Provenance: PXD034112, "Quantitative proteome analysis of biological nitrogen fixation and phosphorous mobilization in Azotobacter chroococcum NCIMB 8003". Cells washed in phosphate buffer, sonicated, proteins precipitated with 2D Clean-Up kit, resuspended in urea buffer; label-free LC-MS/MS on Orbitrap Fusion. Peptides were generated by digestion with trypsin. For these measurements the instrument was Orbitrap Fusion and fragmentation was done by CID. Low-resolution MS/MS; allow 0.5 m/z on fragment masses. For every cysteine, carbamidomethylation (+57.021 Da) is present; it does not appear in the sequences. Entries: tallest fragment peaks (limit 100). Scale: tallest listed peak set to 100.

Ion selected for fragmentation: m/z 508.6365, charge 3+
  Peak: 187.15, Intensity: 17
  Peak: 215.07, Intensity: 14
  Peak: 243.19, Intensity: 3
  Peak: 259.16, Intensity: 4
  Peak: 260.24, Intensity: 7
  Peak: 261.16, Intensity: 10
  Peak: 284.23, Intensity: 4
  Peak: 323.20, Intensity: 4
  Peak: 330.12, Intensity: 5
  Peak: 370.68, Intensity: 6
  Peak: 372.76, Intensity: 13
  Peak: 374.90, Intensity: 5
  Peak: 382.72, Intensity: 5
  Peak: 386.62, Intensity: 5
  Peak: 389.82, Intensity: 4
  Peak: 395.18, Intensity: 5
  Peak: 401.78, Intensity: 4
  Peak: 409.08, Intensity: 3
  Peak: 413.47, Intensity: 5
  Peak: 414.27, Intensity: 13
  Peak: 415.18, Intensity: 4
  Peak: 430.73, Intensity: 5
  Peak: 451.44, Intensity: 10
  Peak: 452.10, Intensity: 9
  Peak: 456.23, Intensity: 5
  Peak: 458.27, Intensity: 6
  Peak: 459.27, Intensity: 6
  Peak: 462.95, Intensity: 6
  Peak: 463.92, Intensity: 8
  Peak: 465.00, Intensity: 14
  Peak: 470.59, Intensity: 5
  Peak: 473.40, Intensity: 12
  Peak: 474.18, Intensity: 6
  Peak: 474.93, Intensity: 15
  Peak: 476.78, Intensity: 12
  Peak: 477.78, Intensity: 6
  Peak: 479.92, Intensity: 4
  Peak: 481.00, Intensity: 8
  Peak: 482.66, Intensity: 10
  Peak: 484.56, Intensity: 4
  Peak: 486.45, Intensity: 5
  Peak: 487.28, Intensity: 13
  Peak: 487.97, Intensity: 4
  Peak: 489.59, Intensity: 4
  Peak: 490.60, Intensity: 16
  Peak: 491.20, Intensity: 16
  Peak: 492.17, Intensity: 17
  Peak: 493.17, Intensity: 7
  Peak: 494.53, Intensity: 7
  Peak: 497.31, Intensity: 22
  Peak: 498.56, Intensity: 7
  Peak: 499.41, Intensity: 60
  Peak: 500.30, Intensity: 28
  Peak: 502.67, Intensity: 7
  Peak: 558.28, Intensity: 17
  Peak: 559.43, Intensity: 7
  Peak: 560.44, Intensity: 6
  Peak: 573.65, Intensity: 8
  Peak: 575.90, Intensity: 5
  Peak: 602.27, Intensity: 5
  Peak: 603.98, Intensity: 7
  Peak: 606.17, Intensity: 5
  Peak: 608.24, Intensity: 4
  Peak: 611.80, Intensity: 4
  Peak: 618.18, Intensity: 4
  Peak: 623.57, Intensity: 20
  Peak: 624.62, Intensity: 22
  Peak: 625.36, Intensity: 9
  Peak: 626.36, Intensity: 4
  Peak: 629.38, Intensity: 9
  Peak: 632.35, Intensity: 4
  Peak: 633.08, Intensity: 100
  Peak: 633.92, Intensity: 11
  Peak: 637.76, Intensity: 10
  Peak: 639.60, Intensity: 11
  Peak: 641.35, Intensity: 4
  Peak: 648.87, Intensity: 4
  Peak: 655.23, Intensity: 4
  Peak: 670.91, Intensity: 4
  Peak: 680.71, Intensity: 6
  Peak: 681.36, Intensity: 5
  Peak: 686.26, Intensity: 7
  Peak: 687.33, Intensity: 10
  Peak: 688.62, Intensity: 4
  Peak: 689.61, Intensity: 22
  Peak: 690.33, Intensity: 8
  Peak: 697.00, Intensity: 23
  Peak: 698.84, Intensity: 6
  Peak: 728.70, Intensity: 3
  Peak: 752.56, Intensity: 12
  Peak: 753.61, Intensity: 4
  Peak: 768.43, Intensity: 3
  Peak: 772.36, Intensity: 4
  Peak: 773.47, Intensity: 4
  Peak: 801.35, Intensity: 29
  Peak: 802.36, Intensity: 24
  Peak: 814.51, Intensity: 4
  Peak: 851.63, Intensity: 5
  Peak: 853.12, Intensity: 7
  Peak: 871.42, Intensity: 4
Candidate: MKGDKIVIQHLNK
Match probability: 0.99
Modifications: none
Formula: C67H118N20O18S
Matched intensity: 23%
Bond coverage: 8 of 12
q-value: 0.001
Order not shown by the fragments: G3-K5, Q9-L11
Labelled peaks:
m/z 260.24: b_2
m/z 261.16: y_2
m/z 414.27: b_4-H2O
m/z 482.66: y_8^2
m/z 633.08: y_11^2
m/z 639.60: y_5
m/z 689.61: b_12^2
m/z 697.00: y_12^2
m/z 752.56: y_6
m/z 753.61: y_6+i
m/z 772.36: b_7
m/z 851.63: y_7